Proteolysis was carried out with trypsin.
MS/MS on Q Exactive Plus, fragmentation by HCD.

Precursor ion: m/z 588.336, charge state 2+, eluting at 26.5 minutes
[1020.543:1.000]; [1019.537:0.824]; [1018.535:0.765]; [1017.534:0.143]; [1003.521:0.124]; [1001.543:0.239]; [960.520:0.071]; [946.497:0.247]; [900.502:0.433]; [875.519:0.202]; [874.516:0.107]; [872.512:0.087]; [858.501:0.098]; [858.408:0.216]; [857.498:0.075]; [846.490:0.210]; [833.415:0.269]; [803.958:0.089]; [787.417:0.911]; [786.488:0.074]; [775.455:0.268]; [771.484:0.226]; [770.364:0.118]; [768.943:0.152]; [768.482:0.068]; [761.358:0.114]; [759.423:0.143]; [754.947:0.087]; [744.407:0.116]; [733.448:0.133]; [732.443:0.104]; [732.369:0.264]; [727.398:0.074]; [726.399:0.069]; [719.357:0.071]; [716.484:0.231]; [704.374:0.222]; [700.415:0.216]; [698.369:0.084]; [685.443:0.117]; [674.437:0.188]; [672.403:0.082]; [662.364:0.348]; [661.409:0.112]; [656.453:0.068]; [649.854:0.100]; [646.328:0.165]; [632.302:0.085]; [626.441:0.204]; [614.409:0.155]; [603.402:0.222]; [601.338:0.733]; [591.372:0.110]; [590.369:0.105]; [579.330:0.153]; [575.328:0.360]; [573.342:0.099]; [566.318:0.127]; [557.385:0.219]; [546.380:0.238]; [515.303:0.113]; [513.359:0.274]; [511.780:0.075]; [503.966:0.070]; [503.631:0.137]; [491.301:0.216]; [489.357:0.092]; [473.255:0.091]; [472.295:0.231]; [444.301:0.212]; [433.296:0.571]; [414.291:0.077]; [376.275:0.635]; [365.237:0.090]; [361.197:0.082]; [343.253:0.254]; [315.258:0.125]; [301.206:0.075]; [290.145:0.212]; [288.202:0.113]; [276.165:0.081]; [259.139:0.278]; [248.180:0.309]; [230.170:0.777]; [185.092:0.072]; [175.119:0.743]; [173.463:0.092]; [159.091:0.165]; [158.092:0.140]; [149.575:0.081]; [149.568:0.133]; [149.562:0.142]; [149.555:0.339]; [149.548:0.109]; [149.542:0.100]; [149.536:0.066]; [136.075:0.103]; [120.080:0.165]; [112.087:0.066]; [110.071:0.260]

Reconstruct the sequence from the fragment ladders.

The precursor ion at m/z 588.336 carries charge 2+, so its neutral mass is 1174.657 Da.

The y series goes from the C-terminus, and its starting value is water plus a proton (19.018):
y1 175.119: +156.101 = R
y2 276.165: +101.046 = T
y4 575.328: +299.163 = possibly L/I + W
y5 704.374: +129.046 = E
y6 833.415: +129.041 = E
Taking the last y ion from MH+ leaves 342.25 = L/I with the terminal +229.16

b series, read from the N-terminus, starting from a proton (1.007):
b1 343.253: +342.246 = L/I with the terminal +229.16
b2 472.295: +129.042 = E
b3 601.338: +129.043 = E
b4 787.417: +186.079 = W
b5 900.502: +113.085 = L/I
b6 1001.543: +101.041 = T
From the end of the b ladder to the whole peptide (MH+, less water): 156.11 = R

The peptide comes out as [TMT6plex]-LEEWITR, calculated mass 1174.655 Da. Telling L from I takes more than these masses.

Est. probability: 98%
Peak identities:
y1: 175.119
y2: 276.165
y4: 575.328
y5: 704.374
y6: 833.415
b1: 343.253
b2: 472.295
b3: 601.338
b4: 787.417
b5: 900.502
b6: 1001.543
y1-NH3: 158.092
y2-NH3: 259.139
a1: 315.258
a2: 444.301
a3: 573.342
a4: 759.423
a5: 872.512
precursor-H2O^2+: 579.330
R-NH3 immonium: 112.087
W immonium: 159.091
tag ion: 230.170